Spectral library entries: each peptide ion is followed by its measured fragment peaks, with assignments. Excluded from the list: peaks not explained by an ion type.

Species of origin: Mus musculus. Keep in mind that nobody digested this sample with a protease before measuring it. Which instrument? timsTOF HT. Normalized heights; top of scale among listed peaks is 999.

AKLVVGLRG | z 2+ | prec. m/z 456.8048
peak 200.139 I=17 b2
peak 213.159 I=16 int LV
peak 215.116 I=14 y2-NH3
peak 232.143 I=24 y2
peak 256.168 I=16 int VVG
peak 270.182 I=54 int VGL
peak 295.216 I=28 b3-H2O
peak 313.222 I=95 b3
peak 369.251 I=86 int LVVG
peak 385.217 I=15 y4-NH3
peak 395.264 I=14 b4-NH3
peak 402.246 I=177 y4
peak 412.294 I=14 b4
peak 421.289 I=32 y8(2+)
peak 447.803 I=15 parent-H2O(2+)
peak 448.290 I=29 parent-NH3(2+)
peak 484.289 I=32 y5-NH3
peak 501.317 I=431 y5
peak 511.359 I=15 b5
peak 600.385 I=715 y6
peak 696.449 I=15 y7-NH3
peak 713.469 I=999 y7
How sure: 0.99